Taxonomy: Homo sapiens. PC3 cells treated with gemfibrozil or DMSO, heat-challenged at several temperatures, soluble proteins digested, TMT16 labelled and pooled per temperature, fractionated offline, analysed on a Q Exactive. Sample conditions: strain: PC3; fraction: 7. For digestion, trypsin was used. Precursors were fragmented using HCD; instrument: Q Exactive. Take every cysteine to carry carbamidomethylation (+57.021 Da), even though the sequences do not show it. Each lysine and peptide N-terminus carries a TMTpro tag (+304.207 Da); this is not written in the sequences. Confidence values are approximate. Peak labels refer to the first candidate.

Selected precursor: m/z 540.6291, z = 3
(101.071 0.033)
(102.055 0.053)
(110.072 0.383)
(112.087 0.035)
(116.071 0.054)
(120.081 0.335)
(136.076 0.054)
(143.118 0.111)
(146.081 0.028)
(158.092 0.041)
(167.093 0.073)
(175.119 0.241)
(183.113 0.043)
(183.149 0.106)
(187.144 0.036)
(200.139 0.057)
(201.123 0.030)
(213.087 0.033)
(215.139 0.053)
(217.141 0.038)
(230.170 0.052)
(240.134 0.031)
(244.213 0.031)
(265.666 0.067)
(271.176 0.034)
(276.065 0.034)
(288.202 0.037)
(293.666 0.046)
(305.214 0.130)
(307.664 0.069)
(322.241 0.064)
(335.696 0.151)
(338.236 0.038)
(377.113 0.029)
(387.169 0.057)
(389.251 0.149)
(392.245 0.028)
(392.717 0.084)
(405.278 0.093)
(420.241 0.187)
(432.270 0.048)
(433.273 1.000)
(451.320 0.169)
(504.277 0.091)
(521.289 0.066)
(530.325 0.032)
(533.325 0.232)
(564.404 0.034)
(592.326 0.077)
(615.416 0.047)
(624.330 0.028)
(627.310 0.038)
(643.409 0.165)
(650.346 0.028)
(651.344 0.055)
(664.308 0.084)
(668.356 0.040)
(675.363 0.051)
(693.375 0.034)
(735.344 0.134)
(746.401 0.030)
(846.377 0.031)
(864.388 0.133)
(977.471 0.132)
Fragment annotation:
- 433.27: b1+
- 175.12: y1+
- 643.41: b3+
- 389.25: y3+
- 735.34: y6+
- 864.39: y7+
- 977.47: y8+
- 305.21: tag ion
- 405.28: a1+
- 504.28: y4+
- 664.31: y5+
- 102.06: imm. E
- 215.14: int TL
- 615.42: a3+
- 158.09: y1-NH3+
- 288.20: y2+
- 187.14: int TL-CO
- 112.09: imm. R-NH3
- 276.07: int CD
- 271.18: y2-NH3+
- 101.07: imm. Q
- 530.33: b2+
- 846.38: y7-H2O+
- 377.11: int CDT
Peptide candidates:
- QPLLEACDTLR (99%)
Modifications: only the fixed ones
Precursor error: -1.1 ppm
Explained intensity: 47%
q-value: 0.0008
Observed mass: 1618.865 Da
Residues the ladder does not order: none